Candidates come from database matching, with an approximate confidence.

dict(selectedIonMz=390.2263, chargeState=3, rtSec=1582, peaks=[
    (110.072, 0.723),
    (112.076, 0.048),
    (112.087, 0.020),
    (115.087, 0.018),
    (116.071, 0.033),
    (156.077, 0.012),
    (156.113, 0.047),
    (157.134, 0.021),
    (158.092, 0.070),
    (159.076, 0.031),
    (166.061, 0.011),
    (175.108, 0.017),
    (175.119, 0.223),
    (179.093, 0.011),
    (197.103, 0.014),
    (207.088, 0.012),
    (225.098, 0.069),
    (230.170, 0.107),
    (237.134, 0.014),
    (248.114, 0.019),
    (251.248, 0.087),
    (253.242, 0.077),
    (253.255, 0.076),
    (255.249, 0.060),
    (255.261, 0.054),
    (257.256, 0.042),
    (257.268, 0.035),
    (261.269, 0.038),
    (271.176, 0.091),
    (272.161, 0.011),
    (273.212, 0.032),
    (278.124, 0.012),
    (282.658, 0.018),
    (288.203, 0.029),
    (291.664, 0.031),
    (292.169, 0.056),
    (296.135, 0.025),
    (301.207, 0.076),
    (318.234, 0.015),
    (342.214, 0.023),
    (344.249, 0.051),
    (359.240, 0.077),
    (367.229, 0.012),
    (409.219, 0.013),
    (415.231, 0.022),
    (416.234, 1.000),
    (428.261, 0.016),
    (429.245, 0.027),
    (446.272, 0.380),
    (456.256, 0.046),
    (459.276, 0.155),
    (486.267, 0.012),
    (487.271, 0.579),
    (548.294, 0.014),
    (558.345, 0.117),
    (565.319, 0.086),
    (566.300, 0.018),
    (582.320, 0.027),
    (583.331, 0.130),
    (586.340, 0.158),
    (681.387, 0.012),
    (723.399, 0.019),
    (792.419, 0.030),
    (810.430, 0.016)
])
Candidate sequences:
1. [TMT6plex]-ADAVHSALR (99%)
Mods: a TMT 6/10/11-plex tag on the N-terminus
Calculated mass: 1167.6563 Da
Share of listed intensity explained: 82%
Bonds covered: 8 of 8
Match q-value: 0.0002
Protein match: Probable 6-phosphogluconolactonase (KIW84_052301, A0A9D4WRB9)
Observed mass: 1167.657 Da
Fragment assignments:
175.119: y1
288.203: y2
359.240: y3
446.272: y4
583.331: y5
292.169: y5^2
301.207: b1
416.234: b2
487.271: b3
586.340: b4
723.399: b5
810.430: b6
158.092: y1-NH3
271.176: y2-NH3
342.214: y3-NH3
428.261: y4-H2O
429.245: y4-NH3
565.319: y5-H2O
566.300: y5-NH3
792.419: b6-H2O
273.212: a1
459.276: a3
558.345: a4
159.076: internal SA
197.103: internal HS-CO
207.088: internal HS-H2O
225.098: internal HS
237.134: internal VH
272.161: internal SAL
278.124: internal HSA-H2O
296.135: internal HSA
409.219: internal HSAL
110.072: immonium H
112.087: immonium R-NH3
230.170: cleaved tag

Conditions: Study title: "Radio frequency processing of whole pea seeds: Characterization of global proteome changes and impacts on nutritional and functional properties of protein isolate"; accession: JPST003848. Sample organism: Lathyrus oleraceus subsp. oleraceus. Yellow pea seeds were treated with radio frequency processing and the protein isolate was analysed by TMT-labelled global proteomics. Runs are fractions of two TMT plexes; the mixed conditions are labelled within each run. Protein isolate from pea seeds, TMT labelling, fractionation into 8 fractions per plex, LC-MS/MS on Q Exactive. Recorded for this sample: material: seed protein isolate. Proteolysis: trypsin. Instrument: Q Exactive.